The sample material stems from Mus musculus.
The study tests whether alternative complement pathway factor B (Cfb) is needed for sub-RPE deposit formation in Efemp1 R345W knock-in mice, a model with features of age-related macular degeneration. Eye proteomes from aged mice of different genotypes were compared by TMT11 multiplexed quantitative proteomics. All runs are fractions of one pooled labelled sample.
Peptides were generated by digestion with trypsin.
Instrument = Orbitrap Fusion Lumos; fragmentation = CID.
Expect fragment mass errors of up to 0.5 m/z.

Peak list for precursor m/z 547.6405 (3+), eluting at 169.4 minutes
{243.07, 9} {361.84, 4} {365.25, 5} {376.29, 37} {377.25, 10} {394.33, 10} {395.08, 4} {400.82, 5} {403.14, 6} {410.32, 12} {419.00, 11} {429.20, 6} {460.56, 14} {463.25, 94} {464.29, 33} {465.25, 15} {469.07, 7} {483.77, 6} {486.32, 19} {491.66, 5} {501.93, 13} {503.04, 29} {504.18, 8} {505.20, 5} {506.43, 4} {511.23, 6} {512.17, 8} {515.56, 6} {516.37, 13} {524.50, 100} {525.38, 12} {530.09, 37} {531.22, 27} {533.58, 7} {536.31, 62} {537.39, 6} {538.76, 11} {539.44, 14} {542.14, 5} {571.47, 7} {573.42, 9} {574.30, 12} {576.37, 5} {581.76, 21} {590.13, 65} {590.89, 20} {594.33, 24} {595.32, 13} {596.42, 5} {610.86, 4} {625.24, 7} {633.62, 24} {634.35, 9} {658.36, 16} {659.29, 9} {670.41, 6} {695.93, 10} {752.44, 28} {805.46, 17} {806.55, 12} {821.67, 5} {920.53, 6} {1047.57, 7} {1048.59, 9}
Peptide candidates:
* (+229.16)-LDLSFNQMSK(+229.16)	almost certain, 99%
Modified residues: a TMT 6/10/11-plex tag on the N-terminus and a TMT 6/10/11-plex tag on K10; Precursor error: -0.8 ppm; Bonds covered: 7 of 9; Source protein: Lumican (Lum, P51885); Position in protein: 189-198; Species: Mus musculus; Observed mass: 1639.900 Da; Specificity: one end was not made by the enzyme; Order taken from the database: L1-L3
Peaks accounted for: y1 = 376.29, y2 = 463.25, y3 = 594.33, y4(2+) = 361.84, y5(2+) = 419.00, b3 = 571.47, b4 = 658.36, b5 = 805.46, b5(2+) = 403.14, b6(2+) = 460.56, b7 = 1047.57, b7(2+) = 524.50, b8(2+) = 590.13, b9(2+) = 633.62, y3-H2O = 576.37, b5-H2O(2+) = 394.33, y1 13C = 377.25, y2 13C = 464.29, b4 13C = 659.29